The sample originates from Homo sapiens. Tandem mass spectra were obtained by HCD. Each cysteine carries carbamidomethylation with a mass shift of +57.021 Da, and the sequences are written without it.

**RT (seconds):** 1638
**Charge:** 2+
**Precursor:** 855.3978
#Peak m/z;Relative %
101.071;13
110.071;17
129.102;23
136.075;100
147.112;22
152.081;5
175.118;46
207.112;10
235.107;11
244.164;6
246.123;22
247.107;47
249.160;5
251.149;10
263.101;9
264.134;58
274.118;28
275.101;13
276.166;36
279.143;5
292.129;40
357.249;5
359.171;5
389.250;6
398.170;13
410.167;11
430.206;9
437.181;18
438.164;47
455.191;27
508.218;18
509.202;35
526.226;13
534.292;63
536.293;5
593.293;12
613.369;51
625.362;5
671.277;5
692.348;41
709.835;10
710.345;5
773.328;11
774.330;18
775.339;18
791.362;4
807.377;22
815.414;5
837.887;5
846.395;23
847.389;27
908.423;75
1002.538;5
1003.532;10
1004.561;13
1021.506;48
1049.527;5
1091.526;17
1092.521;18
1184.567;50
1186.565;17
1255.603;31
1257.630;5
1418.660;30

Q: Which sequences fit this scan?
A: QYYAYLTDTQCKR (0.99)

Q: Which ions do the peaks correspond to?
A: a1 (101.07), immonium Y (136.08), y1 (175.12), internal YA-CO (207.11), internal YA (235.11), a2 (264.13), b2-H2O (274.12), b2-NH3 (275.10), b2 (292.13), internal YYA (398.17), b3-H2O (437.18), b3-NH3 (438.16), b3 (455.19), b4-H2O (508.22), b4-NH3 (509.20), b4 (526.23), b5-H2O (671.28), y5 (692.35), y11^2 (709.84), y12^2 (791.36), y6 (807.38), p-H2O^2 (846.40), y7 (908.42), y8 (1021.51), y9 (1184.57), y10 (1255.60), y11 (1418.66)

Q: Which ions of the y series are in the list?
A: y1, y5, y6, y7, y8, y9, y10, y11 and y12.

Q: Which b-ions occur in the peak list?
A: b2, b3 and b4.

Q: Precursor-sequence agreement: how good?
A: Computed m/z 855.4012, giving -4.0 ppm error.

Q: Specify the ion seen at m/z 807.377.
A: That peak, m/z 807.377, is y6: the last 6 residues (DTQCKR), charge 1+.